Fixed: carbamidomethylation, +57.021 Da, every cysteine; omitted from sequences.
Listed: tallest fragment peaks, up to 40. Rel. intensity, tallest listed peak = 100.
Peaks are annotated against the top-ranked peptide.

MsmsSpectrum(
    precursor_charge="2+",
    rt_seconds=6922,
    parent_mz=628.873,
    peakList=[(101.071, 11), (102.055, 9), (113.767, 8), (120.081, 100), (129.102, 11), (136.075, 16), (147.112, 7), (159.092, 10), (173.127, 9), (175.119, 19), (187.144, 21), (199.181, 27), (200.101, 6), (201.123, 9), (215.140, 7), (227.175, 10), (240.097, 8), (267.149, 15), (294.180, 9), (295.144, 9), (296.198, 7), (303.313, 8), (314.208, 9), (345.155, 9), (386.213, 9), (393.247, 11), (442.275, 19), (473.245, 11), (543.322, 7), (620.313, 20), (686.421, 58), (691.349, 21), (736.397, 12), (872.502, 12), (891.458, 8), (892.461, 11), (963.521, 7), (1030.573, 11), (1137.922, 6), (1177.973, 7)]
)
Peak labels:
147.112: y1 +K
294.180: y2 +F
393.247: y3 +V
686.421: y6 +PPV
872.502: y7 +W
1030.573: y9 +SA
227.175: b2 +LL
314.208: b3 +S
129.102: y1-H2O
296.198: b3-H2O
199.181: a2
173.127: internal LS-CO
201.123: internal LS
345.155: internal SAW
120.081: F immonium
159.092: W immonium
What it could be:
1) LLSAWPPVVFK 99%
Mods: none | Elemental formula: C64H97N13O13 | Share of listed intensity explained: 53% | Backbone bonds with an ion: 7 of 10 | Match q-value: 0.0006 | Observed mass: 1255.731 Da | Stretches of unproven order: P6-V8

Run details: The proteins had been digested by trypsin. Acquired with HCD fragmentation.